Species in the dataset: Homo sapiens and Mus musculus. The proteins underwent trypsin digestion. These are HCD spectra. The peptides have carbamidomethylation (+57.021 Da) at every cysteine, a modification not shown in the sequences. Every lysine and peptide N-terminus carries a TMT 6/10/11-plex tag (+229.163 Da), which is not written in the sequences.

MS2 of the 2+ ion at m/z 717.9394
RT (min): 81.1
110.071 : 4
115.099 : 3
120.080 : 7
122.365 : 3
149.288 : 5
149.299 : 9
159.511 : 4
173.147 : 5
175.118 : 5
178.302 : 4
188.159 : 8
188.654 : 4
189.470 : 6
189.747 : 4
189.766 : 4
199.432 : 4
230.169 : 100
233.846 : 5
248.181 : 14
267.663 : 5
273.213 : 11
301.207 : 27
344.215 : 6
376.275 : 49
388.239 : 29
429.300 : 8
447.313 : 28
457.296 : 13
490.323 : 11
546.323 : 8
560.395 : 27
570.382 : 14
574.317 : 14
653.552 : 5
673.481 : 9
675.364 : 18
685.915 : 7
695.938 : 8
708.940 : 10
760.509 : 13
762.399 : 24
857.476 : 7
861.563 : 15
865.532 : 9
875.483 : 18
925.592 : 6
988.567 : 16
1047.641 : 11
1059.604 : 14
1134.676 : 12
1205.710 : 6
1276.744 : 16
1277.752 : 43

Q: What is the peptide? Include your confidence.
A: ASWTSILAK (99%)

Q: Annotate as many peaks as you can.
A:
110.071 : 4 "?"
115.099 : 3 "?"
120.080 : 7 "?"
122.365 : 3 "?"
149.288 : 5 "?"
149.299 : 9 "?"
159.511 : 4 "?"
173.147 : 5 "?"
175.118 : 5 "?"
178.302 : 4 "?"
188.159 : 8 "?"
188.654 : 4 "?"
189.470 : 6 "?"
189.747 : 4 "?"
189.766 : 4 "?"
199.432 : 4 "?"
230.169 : 100 "intact tag"
233.846 : 5 "?"
248.181 : 14 "?"
267.663 : 5 "?"
273.213 : 11 "a1"
301.207 : 27 "b1"
344.215 : 6 "?"
376.275 : 49 "y1"
388.239 : 29 "b2"
429.300 : 8 "y2-H2O"
447.313 : 28 "y2"
457.296 : 13 "?"
490.323 : 11 "?"
546.323 : 8 "a3"
560.395 : 27 "y3"
570.382 : 14 "?"
574.317 : 14 "b3"
653.552 : 5 "?"
673.481 : 9 "y4"
675.364 : 18 "b4"
685.915 : 7 "?"
695.938 : 8 "?"
708.940 : 10 "parent-H2O++"
760.509 : 13 "y5"
762.399 : 24 "b5"
857.476 : 7 "b6-H2O"
861.563 : 15 "y6"
865.532 : 9 "?"
875.483 : 18 "b6"
925.592 : 6 "?"
988.567 : 16 "b7"
1047.641 : 11 "y7"
1059.604 : 14 "b8"
1134.676 : 12 "y8"
1205.710 : 6 "?"
1276.744 : 16 "?"
1277.752 : 43 "?"

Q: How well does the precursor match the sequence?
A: With a calculated m/z of 717.9397, the error comes to -0.4 ppm.

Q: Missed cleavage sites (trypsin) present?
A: It has none.